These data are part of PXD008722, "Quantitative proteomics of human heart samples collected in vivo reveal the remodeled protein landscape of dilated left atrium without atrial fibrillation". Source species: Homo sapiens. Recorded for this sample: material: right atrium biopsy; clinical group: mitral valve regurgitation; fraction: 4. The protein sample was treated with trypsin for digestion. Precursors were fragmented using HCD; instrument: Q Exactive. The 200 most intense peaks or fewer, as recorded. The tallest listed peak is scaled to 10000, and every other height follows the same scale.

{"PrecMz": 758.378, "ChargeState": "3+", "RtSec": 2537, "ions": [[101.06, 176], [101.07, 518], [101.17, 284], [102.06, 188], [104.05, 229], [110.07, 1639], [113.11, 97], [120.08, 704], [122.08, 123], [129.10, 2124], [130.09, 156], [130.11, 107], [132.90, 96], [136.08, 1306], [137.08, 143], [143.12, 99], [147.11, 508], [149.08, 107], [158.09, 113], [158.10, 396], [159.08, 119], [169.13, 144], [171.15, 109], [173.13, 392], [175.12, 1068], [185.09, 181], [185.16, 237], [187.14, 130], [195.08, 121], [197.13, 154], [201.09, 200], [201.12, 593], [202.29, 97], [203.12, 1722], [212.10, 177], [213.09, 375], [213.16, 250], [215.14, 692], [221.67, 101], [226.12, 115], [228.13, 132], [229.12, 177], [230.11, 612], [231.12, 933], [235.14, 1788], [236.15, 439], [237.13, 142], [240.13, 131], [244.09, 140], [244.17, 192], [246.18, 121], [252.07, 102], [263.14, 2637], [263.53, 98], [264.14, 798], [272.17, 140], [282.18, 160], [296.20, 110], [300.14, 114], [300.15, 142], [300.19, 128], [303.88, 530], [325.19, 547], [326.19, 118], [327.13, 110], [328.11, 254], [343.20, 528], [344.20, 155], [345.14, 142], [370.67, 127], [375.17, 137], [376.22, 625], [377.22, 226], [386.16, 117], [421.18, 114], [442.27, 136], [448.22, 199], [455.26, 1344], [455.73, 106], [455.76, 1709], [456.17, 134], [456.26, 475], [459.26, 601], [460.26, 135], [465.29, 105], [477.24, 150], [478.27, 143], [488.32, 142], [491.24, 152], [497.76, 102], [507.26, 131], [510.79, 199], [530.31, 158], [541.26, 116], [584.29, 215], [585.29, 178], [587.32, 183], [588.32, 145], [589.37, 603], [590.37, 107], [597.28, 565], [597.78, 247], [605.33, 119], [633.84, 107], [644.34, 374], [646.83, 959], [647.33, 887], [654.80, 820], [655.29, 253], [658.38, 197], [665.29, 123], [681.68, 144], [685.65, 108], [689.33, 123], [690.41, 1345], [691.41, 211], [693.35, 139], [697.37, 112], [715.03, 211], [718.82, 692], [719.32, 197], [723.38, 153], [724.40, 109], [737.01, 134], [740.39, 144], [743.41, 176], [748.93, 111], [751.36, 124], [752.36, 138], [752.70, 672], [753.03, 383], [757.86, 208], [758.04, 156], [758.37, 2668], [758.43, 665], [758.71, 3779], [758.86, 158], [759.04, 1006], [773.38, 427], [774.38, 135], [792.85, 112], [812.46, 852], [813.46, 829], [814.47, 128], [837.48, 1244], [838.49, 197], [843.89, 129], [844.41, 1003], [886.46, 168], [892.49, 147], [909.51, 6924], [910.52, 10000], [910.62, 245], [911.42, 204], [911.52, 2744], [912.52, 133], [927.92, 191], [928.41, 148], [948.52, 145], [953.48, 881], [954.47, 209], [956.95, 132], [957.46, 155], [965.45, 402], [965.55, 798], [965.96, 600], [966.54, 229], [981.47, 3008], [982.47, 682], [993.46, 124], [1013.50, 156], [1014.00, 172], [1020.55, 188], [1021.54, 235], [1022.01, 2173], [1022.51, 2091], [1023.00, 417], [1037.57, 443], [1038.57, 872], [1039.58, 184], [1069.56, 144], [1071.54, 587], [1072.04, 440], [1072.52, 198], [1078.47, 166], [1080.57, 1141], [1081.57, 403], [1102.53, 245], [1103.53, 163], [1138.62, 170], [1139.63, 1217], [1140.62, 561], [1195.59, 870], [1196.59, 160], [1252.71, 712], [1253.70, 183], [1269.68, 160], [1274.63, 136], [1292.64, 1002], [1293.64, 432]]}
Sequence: MVLSRPC(cam)HPDDQFTTSILR - near certain
Chemical formula: C97H157N29O30S2; Matched intensity: 32%; Cleavages seen: 14 of 18
Peak assignments:
- imm Q, 101.07
- imm M, 104.05
- imm H, 110.07
- imm F, 120.08
- y1-NH3, 158.09
- y1, 175.12
- a2, 203.12
- b2, 231.12
- int. VLS-H2O, 282.18
- int. VLS, 300.19
- int. PDD, 328.11
- int. PDDQ, 456.17
- y4, 488.32
- b8²⁺, 491.24
- y5, 589.37
- y5 M+1, 590.37
- b10²⁺, 597.28
- b10²⁺ M+1, 597.78
- y11²⁺, 646.83
- y11²⁺ M+1, 647.33
- b11²⁺, 654.80
- y6, 690.41
- y6 M+1, 691.41
- b12²⁺, 718.82
- b12²⁺ M+1, 719.32
- p-NH3³⁺, 752.70
- p-NH3³⁺ M+1, 753.03
- y7, 837.48
- y7 M+1, 838.49
- y14²⁺, 843.89
- b7, 844.41
- b16-H2O²⁺, 927.92
- b16-NH3²⁺, 928.41
- y8-NH3, 948.52
- a8, 953.48
- y16-NH3²⁺, 956.95
- y16-NH3²⁺ M+1, 957.46
- b8, 981.47
- b8 M+1, 982.47
- b17²⁺, 993.46
- y17-NH3²⁺, 1013.50
- y17-NH3²⁺ M+1, 1014.00
- y17²⁺, 1022.01
- y17²⁺ M+1, 1022.51
- y17²⁺ M+2, 1023.00
- y18²⁺, 1071.54
- y18²⁺ M+1, 1072.04
- y9, 1080.57
- y9 M+1, 1081.57
- y10, 1195.59
- y10 M+1, 1196.59
- y11-H2O, 1274.63
- y11, 1292.64
- y11 M+1, 1293.64